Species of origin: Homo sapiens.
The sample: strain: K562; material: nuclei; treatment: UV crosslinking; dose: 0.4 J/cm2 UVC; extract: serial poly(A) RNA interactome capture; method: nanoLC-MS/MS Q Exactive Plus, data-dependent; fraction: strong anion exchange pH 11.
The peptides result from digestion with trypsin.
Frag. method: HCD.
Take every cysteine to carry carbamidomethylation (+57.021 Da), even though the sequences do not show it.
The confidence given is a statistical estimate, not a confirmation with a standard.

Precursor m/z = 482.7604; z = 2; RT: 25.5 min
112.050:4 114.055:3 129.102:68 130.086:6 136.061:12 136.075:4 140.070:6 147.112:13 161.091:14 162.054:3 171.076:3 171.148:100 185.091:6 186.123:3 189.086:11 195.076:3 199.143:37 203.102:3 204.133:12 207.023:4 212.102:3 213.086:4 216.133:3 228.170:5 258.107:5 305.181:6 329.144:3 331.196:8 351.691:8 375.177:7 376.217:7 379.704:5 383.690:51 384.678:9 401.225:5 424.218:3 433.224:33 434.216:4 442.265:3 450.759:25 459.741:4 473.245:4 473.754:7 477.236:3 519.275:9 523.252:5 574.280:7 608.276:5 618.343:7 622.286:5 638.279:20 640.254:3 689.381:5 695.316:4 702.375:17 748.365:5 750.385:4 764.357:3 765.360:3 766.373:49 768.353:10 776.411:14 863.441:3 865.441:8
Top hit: VVKDM[Oxidation]ATGK, probability 0.99
Chemical formula: C40H73N11O14S; Calculated monoisotopic mass: 963.5059 Da; Precursor error: +0.3 ppm
Annotated peaks:
147.112	y1
204.133	y2
305.181	y3
376.217	y4
523.252	y5
638.279	y6
766.373	y7
383.690	y7^2+
865.441	y8
433.224	y8^2+
199.143	b2
442.265	b4
129.102	y1-H2O
130.086	y1-NH3
186.123	y2-H2O
574.280	y6-CH4SO
702.375	y7-CH4SO
748.365	y7-H2O
351.691	y7-CH4SO^2+
375.177	y7-NH3^2+
401.225	y8-CH4SO^2+
424.218	y8-H2O^2+
171.148	a2
450.759	prec-CH4SO^2+
473.754	prec-H2O^2+
228.170	internal-VK